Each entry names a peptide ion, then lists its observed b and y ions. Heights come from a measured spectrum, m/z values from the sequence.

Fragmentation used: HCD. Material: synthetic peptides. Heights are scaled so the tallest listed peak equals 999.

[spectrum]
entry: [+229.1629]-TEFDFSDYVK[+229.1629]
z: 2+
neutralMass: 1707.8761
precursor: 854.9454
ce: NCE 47
#Mass  I  label
1071.483  300  b7
987.535  20  y6
956.456  50  b6
869.424  90  b5
840.466  30  y5
753.434  30  y4
722.356  999  b4
638.407  210  y3
607.329  190  b3
475.344  160  y2
460.260  759  b2
376.276  639  y1
331.218  579  b1

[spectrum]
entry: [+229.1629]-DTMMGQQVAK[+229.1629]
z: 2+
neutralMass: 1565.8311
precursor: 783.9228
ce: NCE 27
#Mass  I  label
1222.649  460  y9
1191.570  440  b9
1121.601  250  y8
1120.533  500  b8
1021.464  480  b7
990.560  410  y7
893.406  370  b6
859.520  759  y6
802.498  160  y5
765.347  300  b5
708.326  699  b4
674.440  470  y4
577.285  500  b3
546.381  380  y3
447.313  889  y2
446.245  350  b2
376.276  999  y1
345.197  619  b1

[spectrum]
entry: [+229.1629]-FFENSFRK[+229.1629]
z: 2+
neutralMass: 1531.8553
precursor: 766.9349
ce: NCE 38
#Mass  I  label
1157.594  150  b7
1156.631  250  y7
1009.563  110  y6
1001.493  100  b6
880.520  240  y5
854.425  200  b5
766.477  440  y4
679.445  90  y3
653.350  400  b3
579.301  130  b7^2
578.819  80  y7^2
532.377  60  y2
524.307  260  b2
440.764  190  y5^2
383.742  30  y4^2
377.239  669  b1
376.276  999  y1

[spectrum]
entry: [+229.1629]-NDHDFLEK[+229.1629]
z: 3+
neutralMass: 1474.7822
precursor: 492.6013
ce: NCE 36
#Mass  I  label
880.498  40  y5
858.394  20  b5
765.471  110  y4
711.326  110  b4
618.402  210  y3
596.299  50  b3
505.318  390  y2
486.243  10  b6^2
459.240  310  b2
429.701  90  b5^2
376.276  220  y1
356.167  999  b4^2
344.213  20  b1
298.653  210  b3^2

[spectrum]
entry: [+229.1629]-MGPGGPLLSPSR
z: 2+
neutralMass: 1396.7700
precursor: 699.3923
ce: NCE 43
#Mass  I  label
1039.581  90  b9
1037.574  400  y11
980.552  180  y10
952.549  150  b8
883.500  100  y9
839.465  480  b7
826.478  80  y8
769.457  140  y7
726.381  70  b6
672.404  40  y6
629.328  999  b5
572.306  200  b4
559.320  120  y5
515.285  20  b3
446.236  210  y4
418.232  450  b2
361.211  579  b1
359.204  300  y3
262.151  30  y2
175.119  460  y1

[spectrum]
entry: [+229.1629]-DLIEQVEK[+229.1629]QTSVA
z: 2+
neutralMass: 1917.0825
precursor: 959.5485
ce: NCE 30
#Mass  I  label
1573.900  50  y12
1460.816  70  y11
1413.835  20  b8
1347.732  170  y10
1218.689  110  y9
1090.631  90  y8
1056.578  140  b7
991.562  190  y7
927.535  210  b6
915.025  999  b12^2
865.490  989  b11^2
862.520  220  y6
828.466  250  b5
821.974  649  b10^2
771.451  689  b9^2
707.421  420  b8^2
700.408  350  b4
571.365  509  b3
505.262  20  y5
458.281  490  b2
377.203  10  y4
345.197  549  b1
189.123  20  y2

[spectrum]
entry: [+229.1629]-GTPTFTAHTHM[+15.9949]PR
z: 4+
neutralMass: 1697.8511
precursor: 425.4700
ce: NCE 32
#Mass  I  label
966.457  10  y8
865.410  30  y7
794.373  50  y6
733.408  20  b5
657.314  190  y5
607.790  50  y10^2
586.340  190  b4
557.267  200  y9^2
556.266  160  y4
485.292  10  b3
483.732  180  y8^2
433.208  110  y7^2
419.207  80  y3
397.690  180  y6^2
388.239  999  b2
329.160  40  y5^2
287.192  120  b1
278.637  30  y4^2
272.172  130  y2
186.094  20  y4^3
175.119  60  y1

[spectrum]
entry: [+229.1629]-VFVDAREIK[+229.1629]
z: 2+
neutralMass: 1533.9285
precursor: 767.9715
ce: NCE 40
#Mass  I  label
1206.704  270  y8
1159.667  40  b8
1059.636  60  y7
1046.583  80  b7
960.568  110  y6
917.541  70  b6
845.541  999  y5
774.503  40  y4
761.440  100  b5
690.402  879  b4
618.402  270  y3
603.856  40  y8^2
580.337  20  b8^2
575.375  150  b3
530.322  10  y7^2
523.795  60  b7^2
489.360  250  y2
480.787  30  y6^2
476.307  410  b2
459.274  40  b6^2
423.274  749  y5^2
387.755  20  y4^2
376.276  490  y1
329.239  619  b1

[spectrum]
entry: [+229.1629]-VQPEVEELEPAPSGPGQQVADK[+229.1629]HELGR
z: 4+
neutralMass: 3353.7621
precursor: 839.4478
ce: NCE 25
#Mass  I  label
1450.763  20  b11
1282.673  200  b9
1158.119  20  y20^2
1154.648  40  y8
1153.630  60  b8
1101.577  80  y19^2
1040.546  280  b7
1037.056  999  y18^2
988.529  70  y17^2
968.584  30  y6
953.011  480  y16^2
911.504  120  b6
904.484  40  y15^2
860.968  50  y14^2
782.461  160  b5
734.720  10  y19^3
691.706  310  y18^3
691.391  20  y10^2
683.393  100  b4
659.355  30  y17^3
635.676  390  y16^3
577.828  40  y8^2
574.315  20  y14^3
484.796  10  y6^2
457.297  100  b2
345.224  10  y3

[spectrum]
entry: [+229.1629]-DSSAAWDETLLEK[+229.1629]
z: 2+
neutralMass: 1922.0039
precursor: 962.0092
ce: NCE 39
#Mass  I  label
1578.821  60  y12
1418.700  50  b11
1305.616  40  b10
1262.683  30  y8
1192.532  70  b9
1091.484  80  b8
1076.604  20  y7
961.577  170  y6
847.415  80  b6
832.534  90  y5
731.486  90  y4
661.335  200  b5
618.402  190  y3
590.298  140  b4
519.261  60  b3
505.318  170  y2
432.229  70  b2
376.276  390  y1
345.197  999  b1

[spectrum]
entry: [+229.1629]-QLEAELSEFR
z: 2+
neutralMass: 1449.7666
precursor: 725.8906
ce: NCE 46
#Mass  I  label
1093.552  50  y9
1000.551  30  b7
980.468  50  y8
913.519  80  b6
851.426  160  y7
800.435  599  b5
780.389  50  y6
671.393  559  b4
651.346  200  y5
600.355  909  b3
538.262  90  y4
471.313  420  b2
451.230  50  y3
426.217  20  y7^2
358.229  999  b1
326.177  20  y5^2
322.187  859  y2
175.119  939  y1

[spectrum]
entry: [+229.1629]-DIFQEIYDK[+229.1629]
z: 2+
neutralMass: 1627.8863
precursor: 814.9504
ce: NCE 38
#Mass  I  label
1284.704  40  y8
1253.625  100  b8
1171.620  100  y7
1138.598  30  b7
1024.551  60  y6
975.535  150  b6
896.493  90  y5
862.451  430  b5
767.450  170  y4
733.408  230  b4
654.366  280  y3
605.350  240  b3
491.303  170  y2
458.281  430  b2
376.276  999  y1
345.197  899  b1

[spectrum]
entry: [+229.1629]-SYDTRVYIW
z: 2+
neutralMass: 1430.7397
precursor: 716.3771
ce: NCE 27
#Mass  I  label
1227.657  30  b8
1115.552  30  y8
952.489  20  y7
852.441  10  b5
837.462  999  y6
614.332  290  b8^2
595.292  949  b3
557.790  130  b7^2
481.245  20  y3
480.266  20  b2
476.258  30  b6^2
426.724  30  b5^2
318.181  40  y2
317.202  30  b1
205.097  30  y1